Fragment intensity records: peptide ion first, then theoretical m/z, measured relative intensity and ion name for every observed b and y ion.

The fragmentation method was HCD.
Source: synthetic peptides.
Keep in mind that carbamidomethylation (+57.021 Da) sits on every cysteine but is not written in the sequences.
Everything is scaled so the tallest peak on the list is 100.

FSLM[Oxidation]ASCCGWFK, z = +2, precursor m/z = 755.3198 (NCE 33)
147.113: 14 = y1
235.108: 100 = b2
495.227: 10 = b4
566.264: 10 = b5

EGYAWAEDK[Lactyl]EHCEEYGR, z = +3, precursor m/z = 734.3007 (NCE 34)
175.119: 95 = y1
187.071: 88 = b2
232.140: 52 = y2
350.135: 91 = b3
395.204: 100 = y3
421.172: 20 = b4
524.246: 65 = y4
607.251: 8 = b5
653.289: 70 = y5

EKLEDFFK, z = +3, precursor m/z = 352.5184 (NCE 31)
147.113: 81 = y1
147.594: 1 = y2++
221.128: 12 = y3++
258.145: 2 = b2
278.642: 2 = y4++
294.181: 100 = y2
371.229: 3 = b3
441.250: 48 = y3
463.753: 4 = y7++
500.271: 3 = b4
556.277: 41 = y4
615.298: 3 = b5
685.319: 3 = y5
798.403: 2 = y6

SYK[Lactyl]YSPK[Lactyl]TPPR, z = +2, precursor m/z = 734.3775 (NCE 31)
175.119: 48 = y1
251.103: 12 = b2
272.172: 22 = y2
369.224: 86 = y3
384.224: 23 = y6++
451.219: 60 = b3
470.272: 32 = y4
550.269: 3 = b8++
609.330: 3 = y9++
614.282: 4 = b4
670.388: 14 = y5
701.314: 27 = b5
767.441: 48 = y6
854.473: 64 = y7
1017.536: 100 = y8
1217.652: 14 = y9

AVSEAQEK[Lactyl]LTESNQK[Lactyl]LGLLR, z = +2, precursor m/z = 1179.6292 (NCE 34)
171.113: 11 = b2
175.119: 46 = y1
258.145: 8 = b3
288.203: 20 = y2
387.187: 9 = b4
458.225: 13 = b5
458.309: 44 = y4
571.393: 31 = y5
715.326: 6 = b7
771.509: 17 = y6
899.567: 8 = y7
915.442: 5 = b8
979.489: 6 = b17++
1013.610: 21 = y8
1036.031: 10 = b18++
1100.642: 66 = y9
1229.685: 46 = y10
1330.733: 100 = y11
1443.817: 80 = y12
1643.933: 39 = y13
1772.975: 28 = y14
1901.034: 6 = y15

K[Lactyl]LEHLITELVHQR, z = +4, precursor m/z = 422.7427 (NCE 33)
175.119: 46 = y1
220.622: 36 = y3++
270.156: 8 = y4++
290.658: 9 = b4++
303.178: 34 = y2
303.180: 34 = b7+++
314.207: 12 = b2
326.698: 9 = y5++
347.200: 2 = b5++
391.219: 4 = y6++
415.907: 12 = y10+++
440.236: 100 = y3
441.743: 20 = y7++
443.250: 16 = b3
454.266: 3 = b7++
458.921: 3 = y11+++
496.616: 3 = y12+++
498.285: 11 = y8++
539.305: 48 = y4
554.827: 6 = y9++
580.309: 35 = b4
623.357: 2 = y10++
652.389: 36 = y5
693.393: 17 = b5
781.432: 20 = y6
806.477: 7 = b6
882.479: 34 = y7
907.525: 4 = b7
995.563: 8 = y8
1036.567: 9 = b8
1108.647: 2 = y9

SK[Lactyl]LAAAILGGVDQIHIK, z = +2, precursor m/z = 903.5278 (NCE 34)
147.113: 9 = y1
260.197: 6 = y2
288.155: 100 = b2
397.256: 54 = y3
401.239: 68 = b3
455.261: 3 = y8++
472.277: 27 = b4
510.340: 12 = y4
527.319: 5 = b11++
543.314: 24 = b5
614.351: 35 = b6
638.398: 20 = y5
727.435: 17 = b7
753.425: 15 = y6
840.519: 4 = b8
852.494: 6 = y7
909.515: 27 = y8
966.537: 96 = y9
1079.621: 93 = y10
1192.705: 53 = y11
1263.742: 57 = y12
1334.779: 40 = y13
1405.816: 39 = y14
1518.900: 19 = y15